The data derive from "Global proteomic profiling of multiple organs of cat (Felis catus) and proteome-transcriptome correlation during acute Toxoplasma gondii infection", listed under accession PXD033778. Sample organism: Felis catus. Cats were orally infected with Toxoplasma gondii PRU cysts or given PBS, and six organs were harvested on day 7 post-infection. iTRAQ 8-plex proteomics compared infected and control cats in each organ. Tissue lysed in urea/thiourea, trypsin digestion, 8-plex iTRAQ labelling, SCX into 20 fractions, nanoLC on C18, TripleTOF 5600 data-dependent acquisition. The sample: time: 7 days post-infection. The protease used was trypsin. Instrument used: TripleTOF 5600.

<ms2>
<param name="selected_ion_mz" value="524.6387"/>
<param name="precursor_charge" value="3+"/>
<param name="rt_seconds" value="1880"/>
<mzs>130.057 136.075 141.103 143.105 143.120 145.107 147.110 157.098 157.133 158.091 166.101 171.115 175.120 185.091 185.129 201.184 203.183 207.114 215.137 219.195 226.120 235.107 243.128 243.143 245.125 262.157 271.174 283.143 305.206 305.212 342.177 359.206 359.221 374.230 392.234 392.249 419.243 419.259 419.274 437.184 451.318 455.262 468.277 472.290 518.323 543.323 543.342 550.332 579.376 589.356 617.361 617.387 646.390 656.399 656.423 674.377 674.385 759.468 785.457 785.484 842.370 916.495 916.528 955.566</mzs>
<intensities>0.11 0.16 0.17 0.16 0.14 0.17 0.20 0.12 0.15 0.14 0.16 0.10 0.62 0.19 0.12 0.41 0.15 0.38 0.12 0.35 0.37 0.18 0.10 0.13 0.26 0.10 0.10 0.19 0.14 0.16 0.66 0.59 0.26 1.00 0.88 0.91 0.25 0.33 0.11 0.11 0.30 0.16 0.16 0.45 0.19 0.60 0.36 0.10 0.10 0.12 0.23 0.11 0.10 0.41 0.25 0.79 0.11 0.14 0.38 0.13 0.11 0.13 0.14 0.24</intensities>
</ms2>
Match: (+304.21)-SPQGLELALPSR [99%]
Molecular formula: C62[13C]7H118N19[15N]O21; Mass error: -2.7 ppm; Cleavages seen: 10 of 11; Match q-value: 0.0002
Peak annotations:
- y1, 175.120
- y2, 262.157
- y3, 359.206
- y4, 472.290
- y5, 543.323
- y6, 656.399
- y7, 785.457
- y9, 955.566
- b1, 392.249
- b3, 617.361
- b4, 674.377
- b6, 916.495
- y1-NH3, 158.091
- y2-NH3, 245.125
- y3-NH3, 342.177
- y4-NH3, 455.262
- a3, 589.356
- a4, 646.390
- PQG internal, 283.143
- whole tag, 305.212